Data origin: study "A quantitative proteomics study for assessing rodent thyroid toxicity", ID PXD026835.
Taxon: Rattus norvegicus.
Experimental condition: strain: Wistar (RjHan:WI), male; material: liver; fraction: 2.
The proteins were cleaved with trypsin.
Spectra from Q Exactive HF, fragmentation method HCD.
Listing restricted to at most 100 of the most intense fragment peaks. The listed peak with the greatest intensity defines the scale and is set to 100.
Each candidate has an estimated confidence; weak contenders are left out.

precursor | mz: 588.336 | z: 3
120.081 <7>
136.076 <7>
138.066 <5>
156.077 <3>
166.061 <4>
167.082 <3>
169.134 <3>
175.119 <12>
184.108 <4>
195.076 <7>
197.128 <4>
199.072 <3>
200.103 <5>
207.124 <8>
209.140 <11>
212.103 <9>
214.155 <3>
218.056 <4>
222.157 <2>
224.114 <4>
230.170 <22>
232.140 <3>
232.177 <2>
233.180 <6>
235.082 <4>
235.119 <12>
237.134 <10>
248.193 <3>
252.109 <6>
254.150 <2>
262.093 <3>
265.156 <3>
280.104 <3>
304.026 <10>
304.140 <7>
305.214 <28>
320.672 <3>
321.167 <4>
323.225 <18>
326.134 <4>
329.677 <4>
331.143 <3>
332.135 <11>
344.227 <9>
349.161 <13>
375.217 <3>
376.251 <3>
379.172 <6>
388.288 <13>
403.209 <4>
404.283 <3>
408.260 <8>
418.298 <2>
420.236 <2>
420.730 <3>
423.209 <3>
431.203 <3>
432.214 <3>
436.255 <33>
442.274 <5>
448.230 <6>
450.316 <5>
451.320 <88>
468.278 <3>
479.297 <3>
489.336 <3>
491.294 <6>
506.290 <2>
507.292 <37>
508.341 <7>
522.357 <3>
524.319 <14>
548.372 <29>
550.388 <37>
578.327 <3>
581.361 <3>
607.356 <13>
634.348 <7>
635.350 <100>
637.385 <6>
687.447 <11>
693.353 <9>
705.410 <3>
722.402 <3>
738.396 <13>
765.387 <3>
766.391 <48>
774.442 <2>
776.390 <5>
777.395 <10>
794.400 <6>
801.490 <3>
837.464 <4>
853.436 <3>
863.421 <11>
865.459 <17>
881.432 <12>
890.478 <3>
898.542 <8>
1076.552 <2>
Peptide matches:
- [TMTpro]-MAQMVPNHVK[TMTpro] [99%]
Molecular formula: C65[13C]14H133N17[15N]4O19S2; Monoisotopic mass: 1761.9879 Da; Matched intensity: 57%; Bonds covered: 9 of 9; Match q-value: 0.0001; Species: Rattus norvegicus; Neutral mass: 1761.986 Da; Order not shown by the fragments: none
Fragment annotation: 169.134 (VP-CO internal), 184.108 (PN-CO internal), 197.128 (VP internal), 200.103 (AQ internal), 209.140 (HV-CO internal), 212.103 (PN internal), 224.114 (NH-CO internal), 237.134 (HV internal), 252.109 (NH internal), 305.214 (whole tag), 331.143 (AQM internal), 344.227 (y3 2+), 349.161 (PNH internal), 408.260 (a1), 436.255 (b1), 448.230 (VPNH internal), 451.320 (y1), 479.297 (a2), 507.292 (b2), 550.388 (y2), 607.356 (a3), 635.350 (b3), 687.447 (y3), 738.396 (a4), 766.391 (b4), 801.490 (y4), 837.464 (a5), 865.459 (b5), 898.542 (y5), 1076.552 (b7)